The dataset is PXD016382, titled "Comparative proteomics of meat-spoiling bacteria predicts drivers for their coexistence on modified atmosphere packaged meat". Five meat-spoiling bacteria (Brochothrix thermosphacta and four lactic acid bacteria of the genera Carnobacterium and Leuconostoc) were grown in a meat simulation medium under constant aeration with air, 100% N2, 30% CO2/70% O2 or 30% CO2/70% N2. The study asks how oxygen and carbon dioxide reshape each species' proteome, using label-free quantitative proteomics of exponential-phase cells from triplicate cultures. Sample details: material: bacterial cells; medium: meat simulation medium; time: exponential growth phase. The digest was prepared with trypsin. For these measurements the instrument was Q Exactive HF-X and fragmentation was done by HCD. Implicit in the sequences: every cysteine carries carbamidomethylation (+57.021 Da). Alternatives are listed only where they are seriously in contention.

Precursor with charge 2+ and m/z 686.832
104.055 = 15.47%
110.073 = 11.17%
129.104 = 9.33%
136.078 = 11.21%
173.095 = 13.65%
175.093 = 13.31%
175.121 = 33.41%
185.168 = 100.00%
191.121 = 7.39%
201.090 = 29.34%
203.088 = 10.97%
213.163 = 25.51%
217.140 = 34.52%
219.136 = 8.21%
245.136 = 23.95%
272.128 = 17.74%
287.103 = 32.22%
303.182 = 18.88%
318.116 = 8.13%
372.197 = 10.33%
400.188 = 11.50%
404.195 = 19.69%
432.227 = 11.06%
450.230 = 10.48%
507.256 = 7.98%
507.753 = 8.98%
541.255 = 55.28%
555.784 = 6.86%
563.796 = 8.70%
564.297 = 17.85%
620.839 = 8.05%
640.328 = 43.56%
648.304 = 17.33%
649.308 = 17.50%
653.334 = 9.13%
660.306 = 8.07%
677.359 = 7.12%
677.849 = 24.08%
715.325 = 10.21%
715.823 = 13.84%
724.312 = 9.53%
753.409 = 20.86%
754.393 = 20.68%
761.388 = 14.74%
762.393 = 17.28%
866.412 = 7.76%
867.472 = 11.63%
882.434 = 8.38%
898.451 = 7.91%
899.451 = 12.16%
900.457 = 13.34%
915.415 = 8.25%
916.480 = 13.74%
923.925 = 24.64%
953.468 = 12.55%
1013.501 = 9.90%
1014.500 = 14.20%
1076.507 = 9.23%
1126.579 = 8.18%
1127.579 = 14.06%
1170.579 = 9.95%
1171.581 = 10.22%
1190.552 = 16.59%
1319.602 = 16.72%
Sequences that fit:
  MADSTLTFQSGSK | strong
Theoretical neutral mass: 1371.6340 Da
Cleavages seen: 4 of 12
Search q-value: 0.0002
Observed mass: 1371.649 Da
Order not shown by the fragments: M1-A2, S4-T5, L6-T7, F8-K13
Peak assignments:
imm(M)	104.055
y1-H2O+	129.104
a2+	175.093
b2+	203.088
b3+	318.116
y6+	653.334
y8+	867.472
y11+	1170.579
y11+ isotope	1171.581
Probably co-isolated: IVNGNIQENCYIVHNDR/3 at m/z 686.67, with y1+ 175.121, b2+ 213.163, y3+ 404.195, y4+ 541.255, y5+ 640.328, y6+ 753.409, y7+ 916.480, y8+ 1076.507, y9+ 1190.552, y10+ 1319.602